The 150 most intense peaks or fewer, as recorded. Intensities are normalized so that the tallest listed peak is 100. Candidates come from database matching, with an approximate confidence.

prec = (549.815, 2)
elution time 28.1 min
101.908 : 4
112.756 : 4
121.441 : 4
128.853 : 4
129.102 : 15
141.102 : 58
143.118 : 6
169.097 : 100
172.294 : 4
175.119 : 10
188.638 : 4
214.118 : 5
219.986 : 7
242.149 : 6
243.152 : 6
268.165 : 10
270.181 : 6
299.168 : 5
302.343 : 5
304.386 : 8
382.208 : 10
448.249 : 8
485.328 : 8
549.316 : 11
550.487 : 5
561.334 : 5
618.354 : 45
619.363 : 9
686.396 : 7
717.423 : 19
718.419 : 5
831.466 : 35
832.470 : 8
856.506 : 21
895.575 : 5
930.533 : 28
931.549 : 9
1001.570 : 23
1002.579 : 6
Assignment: PAVNVGLSVSR
Posterior probability: 0.99
Modified residues: none; Bond coverage: 8 of 10; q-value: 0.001
Peaks accounted for:
169.097  b2+
141.102  a2+
618.354  y6+
831.466  y8+
930.533  y9+
1001.570  y10+
717.423  y7+
382.208  b4+
268.165  b3+
175.119  y1+
619.363  y6+ isotope
448.249  y4+
832.470  y8+ isotope
1002.579  y10+ isotope
270.181  int VGL
561.334  y5+
214.118  int VN

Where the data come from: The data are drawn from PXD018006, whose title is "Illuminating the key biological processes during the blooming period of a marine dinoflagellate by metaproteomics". The biological material was derived from Prorocentrum donghaiense. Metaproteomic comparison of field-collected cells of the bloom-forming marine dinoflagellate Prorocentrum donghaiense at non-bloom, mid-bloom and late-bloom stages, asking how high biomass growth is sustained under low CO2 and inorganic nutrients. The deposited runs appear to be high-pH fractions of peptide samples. Sample conditions: material: cells (field phytoplankton); setting: coastal sea, dinoflagellate bloom area; extract: tryptic peptides, high-pH reversed-phase fraction. Digestion was done with trypsin. Instrument and fragmentation method: Q Exactive HF, HCD.